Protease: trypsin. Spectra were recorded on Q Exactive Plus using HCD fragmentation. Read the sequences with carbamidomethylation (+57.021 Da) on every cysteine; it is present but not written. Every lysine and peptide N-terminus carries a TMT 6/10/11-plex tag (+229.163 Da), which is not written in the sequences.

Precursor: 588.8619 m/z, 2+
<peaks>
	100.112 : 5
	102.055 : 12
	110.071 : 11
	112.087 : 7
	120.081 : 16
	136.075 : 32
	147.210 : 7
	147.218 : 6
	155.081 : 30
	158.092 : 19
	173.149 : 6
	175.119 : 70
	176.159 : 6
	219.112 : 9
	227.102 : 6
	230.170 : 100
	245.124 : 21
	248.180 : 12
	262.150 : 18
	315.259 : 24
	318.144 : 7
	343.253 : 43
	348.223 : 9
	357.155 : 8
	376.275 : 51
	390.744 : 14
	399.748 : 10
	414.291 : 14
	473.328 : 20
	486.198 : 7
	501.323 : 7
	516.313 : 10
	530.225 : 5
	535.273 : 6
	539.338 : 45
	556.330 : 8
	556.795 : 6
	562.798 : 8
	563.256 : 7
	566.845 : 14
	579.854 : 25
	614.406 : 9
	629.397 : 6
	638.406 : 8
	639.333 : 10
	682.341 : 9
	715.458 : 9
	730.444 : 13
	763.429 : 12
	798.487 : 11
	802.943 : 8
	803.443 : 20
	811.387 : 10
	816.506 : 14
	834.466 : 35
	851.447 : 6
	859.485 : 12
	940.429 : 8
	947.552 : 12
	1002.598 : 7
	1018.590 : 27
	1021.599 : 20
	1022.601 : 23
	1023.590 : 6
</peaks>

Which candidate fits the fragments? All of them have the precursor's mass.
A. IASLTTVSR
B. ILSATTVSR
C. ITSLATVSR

Best fit: A
Matching b and y ions: 11 for A, 8 for B and 7 for C.

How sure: firm
Fragment annotation:
  112.087 imm R-NH3
  158.092 y1-NH3
  175.119 y1
  230.170 intact tag
  245.124 y2-NH3
  262.150 y2
  315.259 a1
  343.253 b1
  414.291 b2
  473.328 a3
  501.323 b3
  579.854 prec-H2O^2+
  614.406 b4
  715.458 b5
  763.429 y7
  798.487 b6-H2O
  816.506 b6
  834.466 y8
  1002.598 b8